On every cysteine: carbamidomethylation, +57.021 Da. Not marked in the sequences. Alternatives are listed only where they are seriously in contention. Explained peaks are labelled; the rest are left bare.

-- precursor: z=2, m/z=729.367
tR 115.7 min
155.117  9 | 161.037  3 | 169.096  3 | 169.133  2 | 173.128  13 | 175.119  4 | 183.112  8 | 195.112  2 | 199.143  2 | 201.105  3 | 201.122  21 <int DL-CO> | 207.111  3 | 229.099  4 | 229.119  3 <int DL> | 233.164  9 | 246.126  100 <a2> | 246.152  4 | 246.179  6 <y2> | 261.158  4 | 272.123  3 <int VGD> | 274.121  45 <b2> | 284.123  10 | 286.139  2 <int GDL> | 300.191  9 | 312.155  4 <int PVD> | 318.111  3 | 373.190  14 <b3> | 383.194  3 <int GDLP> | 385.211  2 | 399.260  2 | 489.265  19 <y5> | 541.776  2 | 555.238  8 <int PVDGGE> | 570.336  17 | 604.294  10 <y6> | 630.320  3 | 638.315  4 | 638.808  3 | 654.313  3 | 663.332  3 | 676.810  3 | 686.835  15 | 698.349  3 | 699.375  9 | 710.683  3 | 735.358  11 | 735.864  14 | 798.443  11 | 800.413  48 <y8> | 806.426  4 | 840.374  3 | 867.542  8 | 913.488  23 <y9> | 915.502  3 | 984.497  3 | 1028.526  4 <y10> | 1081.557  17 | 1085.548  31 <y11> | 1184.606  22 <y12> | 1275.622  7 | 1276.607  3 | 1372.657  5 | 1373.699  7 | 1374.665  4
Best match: CLVGDLPVDGGEVK
Confidence: 99%
PTMs: only the fixed ones
Elemental formula: C62H104N16O22S
Share of listed intensity explained: 58%
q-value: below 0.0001
Neutral mass: 1456.719 Da

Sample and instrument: Sampled organism(s): Pseudomonas aeruginosa PAO1. Cell pellets lysed in HEPES/SDS, benzonase, DTT/iodoacetamide, magnetic bead (SP3-like) clean-up, trypsin digestion; C18 nanoLC 240-min gradient on Q Exactive, DDA top10 and DIA 24 m/z windows. Conditions of this sample: material: cells; medium: M9 minimal medium; time: 16 h (mid-log phase). Proteins were cut into peptides with trypsin. For these measurements the instrument was Q Exactive.